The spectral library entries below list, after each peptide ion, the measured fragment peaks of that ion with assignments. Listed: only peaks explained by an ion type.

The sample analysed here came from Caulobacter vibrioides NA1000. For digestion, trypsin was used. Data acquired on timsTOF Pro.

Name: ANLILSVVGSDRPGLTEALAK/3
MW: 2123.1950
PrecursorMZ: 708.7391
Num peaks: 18
218.147 3 y2
299.169 23 b3
384.262 4 y4-H2O
395.230 3 b4-NH3
399.258 4 internal LSVV
412.254 16 b4
508.306 2 b5-NH3
525.329 2 b5
629.348 3 y12²⁺
657.859 17 y13²⁺
756.923 8 y15²⁺
1055.612 2 y10
1413.777 26 y14
1512.860 11 y15
1599.872 55 y16
1712.956 100 y17
1826.039 35 y18
1939.123 17 y19
Probability correct: 99%

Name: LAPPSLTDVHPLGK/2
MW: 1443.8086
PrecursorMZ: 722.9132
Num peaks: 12
317.216 1 y3
414.273 2 y4
417.197 1 internal SLTD
496.279 1 internal PPSLT
533.798 1 y10²⁺
611.308 1 internal PPSLTD
621.840 1 y12-H2O²⁺
650.395 3 y6
765.439 1 y7
866.467 2 y8
1163.643 7 y11
1260.697 100 y12
Probability correct: 99%